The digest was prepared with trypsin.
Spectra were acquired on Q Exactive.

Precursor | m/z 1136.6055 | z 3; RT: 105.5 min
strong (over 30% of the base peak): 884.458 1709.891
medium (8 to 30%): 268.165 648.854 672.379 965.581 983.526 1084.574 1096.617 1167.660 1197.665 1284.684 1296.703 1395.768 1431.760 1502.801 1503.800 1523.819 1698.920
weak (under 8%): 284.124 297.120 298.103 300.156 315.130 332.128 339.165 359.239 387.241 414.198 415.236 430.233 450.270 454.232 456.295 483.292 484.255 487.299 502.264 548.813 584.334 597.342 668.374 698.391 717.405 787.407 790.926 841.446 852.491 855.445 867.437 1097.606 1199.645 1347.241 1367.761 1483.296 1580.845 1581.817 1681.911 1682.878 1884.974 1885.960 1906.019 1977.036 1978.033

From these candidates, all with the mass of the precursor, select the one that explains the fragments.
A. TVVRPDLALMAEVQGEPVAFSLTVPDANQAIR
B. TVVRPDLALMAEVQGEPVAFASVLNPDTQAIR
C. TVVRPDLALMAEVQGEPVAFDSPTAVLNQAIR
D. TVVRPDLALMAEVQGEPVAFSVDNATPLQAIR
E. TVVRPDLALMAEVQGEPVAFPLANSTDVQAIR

A, namely TVVRPDLALMAEVQGEPVAFSLTVPDANQAIR. Count of matched b and y ions: 33 for A, 27 for B, 27 for C, 28 for D and 28 for E.

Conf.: 99%
Identified fragments: {"internal-PVA": 268.165, "internal-GEP": 284.124, "internal-QGE-H2O": 297.120, "internal-DLA": 300.156, "internal-QGE": 315.130, "internal-MAE": 332.128, "y3": 359.239, "internal-EVQG": 414.198, "internal-PVAF": 415.236, "b4": 456.295, "b9^2+": 483.292, "y4": 487.299, "internal-PVAFS": 502.264, "b10^2+": 548.813, "b11^2+": 584.334, "b12^2+": 648.854, "b6": 668.374, "y6": 672.379, "b13^2+": 698.391, "y7": 787.407, "b15^2+": 790.926, "y16-NH3^2+": 841.446, "b8": 852.491, "b16^2+": 855.445, "y8-NH3": 867.437, "y8": 884.458, "b9": 965.581, "y9": 983.526, "y10": 1084.574, "b10": 1096.617, "b11": 1167.660, "y11": 1197.665, "y12": 1284.684, "b12": 1296.703, "b13": 1395.768, "y13": 1431.760, "y14": 1502.801, "y14 M+1": 1503.800, "b14": 1523.819, "b15": 1580.845, "y16-NH3": 1681.911, "y16": 1698.920, "b16": 1709.891, "y18": 1884.974, "b18": 1906.019, "b19": 1977.036, "b19 M+1": 1978.033}